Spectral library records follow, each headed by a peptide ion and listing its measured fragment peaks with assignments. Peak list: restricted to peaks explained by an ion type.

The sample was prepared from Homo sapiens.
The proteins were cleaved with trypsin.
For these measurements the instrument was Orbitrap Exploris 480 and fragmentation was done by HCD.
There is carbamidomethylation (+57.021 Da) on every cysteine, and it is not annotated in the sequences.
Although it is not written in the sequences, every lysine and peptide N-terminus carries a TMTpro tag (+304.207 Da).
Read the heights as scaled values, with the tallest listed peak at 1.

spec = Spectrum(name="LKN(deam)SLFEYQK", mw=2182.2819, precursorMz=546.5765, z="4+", peakList={136.0754: (1.000, "imm Y"), 120.0804: (0.845, "imm F"), 451.3187: (0.684, "y1"), 583.3738: (0.592, "b5(2+)"), 526.8320: (0.569, "b4(2+)"), 483.3161: (0.322, "b3(2+)"), 721.4291: (0.296, "b7(2+)"), 656.9080: (0.269, "b6(2+)"), 579.3767: (0.264, "y2"), 562.3497: (0.251, "y2-NH3"), 305.2137: (0.174, "tag ion"), 742.4402: (0.123, "y3"), 517.8269: (0.123, "b4-H2O(2+)"), 425.8024: (0.120, "b2(2+)"), 281.6782: (0.073, "y2-NH3(2+)"), 418.2972: (0.058, "b1"), 277.1175: (0.056, "internal-FE"), 574.3673: (0.050, "b5-H2O(2+)"), 292.1283: (0.043, "internal-YQ"), 561.3693: (0.037, "y2-H2O"), 853.4731: (0.034, "y4-H2O")})
Match probability: 99%

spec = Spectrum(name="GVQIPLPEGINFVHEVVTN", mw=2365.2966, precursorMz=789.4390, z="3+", peakList={589.3615: (1.000, "b3"), 702.4454: (0.996, "b4"), 234.1078: (0.274, "y2"), 461.3032: (0.249, "b2"), 912.5810: (0.245, "b6"), 183.1488: (0.196, "internal-IP-CO"), 110.0710: (0.180, "imm H"), 674.4516: (0.151, "a4"), 120.0805: (0.141, "imm F"), 284.1232: (0.136, "internal-PEG"), 217.0815: (0.123, "y2-NH3"), 968.0344: (0.105, "b15(2+)"), 227.1023: (0.102, "internal-PE"), 362.2352: (0.093, "b1"), 267.1083: (0.088, "internal-HE"), 211.1438: (0.087, "internal-IP"), 199.1072: (0.087, "internal-PE-CO"), 903.5113: (0.080, "b14(2+)"), 201.1229: (0.079, "internal-VT"), 1454.7263: (0.071, "y13"), 799.4982: (0.070, "b5"), 561.3670: (0.068, "a3"), 465.2446: (0.068, "internal-VHEV"), 366.1757: (0.064, "internal-VHE"), 305.2136: (0.063, "tag ion")})
Match probability: 99%

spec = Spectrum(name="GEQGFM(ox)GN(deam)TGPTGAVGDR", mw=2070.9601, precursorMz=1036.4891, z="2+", peakList={930.4614: (1.000, "y10"), 175.1185: (0.283, "y1"), 1078.5114: (0.183, "b8-CH4SO"), 1004.4858: (0.179, "prec-CH4SO(2+)"), 795.4321: (0.132, "a5"), 829.4159: (0.130, "y9"), 574.2928: (0.129, "y6"), 491.2778: (0.128, "b2"), 619.3354: (0.099, "b3"), 1029.4720: (0.096, "b7+2i"), 1028.4768: (0.095, "b7+i"), 362.2350: (0.094, "b1"), 823.4266: (0.092, "b5"), 1143.5122: (0.087, "b8+i"), 1027.4814: (0.086, "b7"), 347.1663: (0.081, "y3"), 1142.5095: (0.079, "b8"), 676.3547: (0.078, "b4"), 1102.5117: (0.076, "y12"), 305.2137: (0.068, "tag ion"), 446.2352: (0.062, "y4"), 429.2077: (0.060, "y4-NH3"), 517.2712: (0.060, "y5"), 1045.4884: (0.054, "y11"), 591.3403: (0.053, "a3")})
Match probability: 99%